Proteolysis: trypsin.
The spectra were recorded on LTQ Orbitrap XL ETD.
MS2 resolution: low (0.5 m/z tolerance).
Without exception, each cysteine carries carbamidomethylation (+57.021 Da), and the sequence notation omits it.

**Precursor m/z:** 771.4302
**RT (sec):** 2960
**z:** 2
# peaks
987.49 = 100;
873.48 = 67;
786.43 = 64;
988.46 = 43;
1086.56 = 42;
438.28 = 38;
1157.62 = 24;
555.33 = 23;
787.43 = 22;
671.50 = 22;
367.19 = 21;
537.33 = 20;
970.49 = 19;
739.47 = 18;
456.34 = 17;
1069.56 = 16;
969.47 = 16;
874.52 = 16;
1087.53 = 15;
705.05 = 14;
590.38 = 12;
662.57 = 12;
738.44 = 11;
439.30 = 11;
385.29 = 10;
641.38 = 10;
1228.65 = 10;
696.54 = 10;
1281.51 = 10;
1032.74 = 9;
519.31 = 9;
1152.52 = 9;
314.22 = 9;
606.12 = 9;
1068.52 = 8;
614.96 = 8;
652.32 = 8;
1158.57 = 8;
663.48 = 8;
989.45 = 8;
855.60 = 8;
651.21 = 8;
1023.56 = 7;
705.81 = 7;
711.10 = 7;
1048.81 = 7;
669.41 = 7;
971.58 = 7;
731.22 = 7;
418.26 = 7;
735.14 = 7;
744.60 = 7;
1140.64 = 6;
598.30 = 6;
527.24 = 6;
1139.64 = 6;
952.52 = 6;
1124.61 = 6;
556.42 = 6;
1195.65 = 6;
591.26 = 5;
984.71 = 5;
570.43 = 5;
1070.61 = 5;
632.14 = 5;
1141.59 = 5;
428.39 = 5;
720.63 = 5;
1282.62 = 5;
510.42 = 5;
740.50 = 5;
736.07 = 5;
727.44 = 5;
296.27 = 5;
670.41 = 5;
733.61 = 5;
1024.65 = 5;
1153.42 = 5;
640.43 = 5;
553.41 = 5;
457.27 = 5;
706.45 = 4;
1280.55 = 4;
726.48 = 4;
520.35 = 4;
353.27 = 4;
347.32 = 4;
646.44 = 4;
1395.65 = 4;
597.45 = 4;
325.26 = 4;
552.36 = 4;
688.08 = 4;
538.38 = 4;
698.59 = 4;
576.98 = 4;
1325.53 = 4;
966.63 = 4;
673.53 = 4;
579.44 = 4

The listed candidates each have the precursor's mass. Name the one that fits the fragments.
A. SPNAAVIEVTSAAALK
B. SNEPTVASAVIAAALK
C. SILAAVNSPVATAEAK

Answer: C (SILAAVNSPVATAEAK). Matched fragment ions of the b and y series: 5 for A, 9 for B and 24 for C.

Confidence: 99%
Peak annotations: 296.27 = b3-H2O+; 314.22 = b3+; 347.32 = y3+; 367.19 = b4-H2O+; 385.29 = b4+; 418.26 = y4+; 438.28 = b5-H2O+; 439.30 = b5-H2O+ isotope; 456.34 = b5+; 457.27 = b5+ isotope; 519.31 = y5+; 537.33 = b6-H2O+; 538.38 = b6-H2O+ isotope; 555.33 = b6+; 556.42 = b6+ isotope; 590.38 = y6+; 591.26 = y6+ isotope; 614.96 = y13++; 641.38 = a7+; 652.32 = b7-NH3+; 662.57 = y14-H2O++; 669.41 = b7+; 671.50 = y14++; 738.44 = b8-H2O+; 739.47 = b8-NH3+; 740.50 = b8-NH3+ isotope; 786.43 = y8+; 787.43 = y8+ isotope; 873.48 = y9+; 874.52 = y9+ isotope; 952.52 = b10+; 969.47 = y10-H2O+; 970.49 = y10-NH3+; 971.58 = y10-NH3+ isotope; 987.49 = y10+; 988.46 = y10+ isotope; 1023.56 = b11+; 1024.65 = b11+ isotope; 1068.52 = y11-H2O+; 1069.56 = y11-NH3+; 1070.61 = y11-NH3+ isotope; 1086.56 = y11+; 1087.53 = y11+ isotope; 1124.61 = b12+; 1139.64 = y12-H2O+; 1140.64 = y12-NH3+; 1141.59 = y12-NH3+ isotope; 1157.62 = y12+; 1158.57 = y12+ isotope; 1195.65 = b13+; 1228.65 = y13+; 1395.65 = b15+